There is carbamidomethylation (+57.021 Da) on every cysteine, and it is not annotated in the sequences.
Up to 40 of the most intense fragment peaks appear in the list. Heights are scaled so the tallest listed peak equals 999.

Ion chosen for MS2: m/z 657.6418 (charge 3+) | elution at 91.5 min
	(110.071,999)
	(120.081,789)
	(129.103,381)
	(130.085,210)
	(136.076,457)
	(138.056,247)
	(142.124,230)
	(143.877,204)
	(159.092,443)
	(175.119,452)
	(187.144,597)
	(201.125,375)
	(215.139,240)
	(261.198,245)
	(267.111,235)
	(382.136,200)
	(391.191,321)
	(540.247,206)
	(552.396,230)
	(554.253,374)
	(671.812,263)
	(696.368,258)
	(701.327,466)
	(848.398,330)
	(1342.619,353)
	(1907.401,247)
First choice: LTDGELHEDLFFYSER
ID confidence: 90%
Other possibilities: -
Modified residues: none; Formula: C89H127N21O30; Theoretical neutral mass: 1969.9058 Da; Mass error: -1.1 ppm; Bond coverage: 7 of 15; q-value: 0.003; Taxon: Homo sapiens; Peptide ends: one end was not made by the enzyme
Ions assigned:
	(110.071,999) <imm. H>
	(120.081,789) <imm. F>
	(129.103,381) <?>
	(130.085,210) <?>
	(136.076,457) <imm. Y>
	(138.056,247) <?>
	(142.124,230) <?>
	(143.877,204) <?>
	(159.092,443) <?>
	(175.119,452) <y1>
	(187.144,597) <a2>
	(201.125,375) <?>
	(215.139,240) <b2>
	(261.198,245) <?>
	(267.111,235) <internal-HE>
	(382.136,200) <internal-HED>
	(391.191,321) <y3>
	(540.247,206) <?>
	(552.396,230) <?>
	(554.253,374) <y4>
	(671.812,263) <y10²⁺>
	(696.368,258) <?>
	(701.327,466) <y5>
	(848.398,330) <y6>
	(1342.619,353) <y10>
	(1907.401,247) <?>

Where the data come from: The sample is from Homo sapiens. The sample: material: urine; method: Orbitrap Exploris 480, FAIMS 3 compensation voltages, 180 min gradient. Cleaved with trypsin. The experiment used HCD for fragmentation.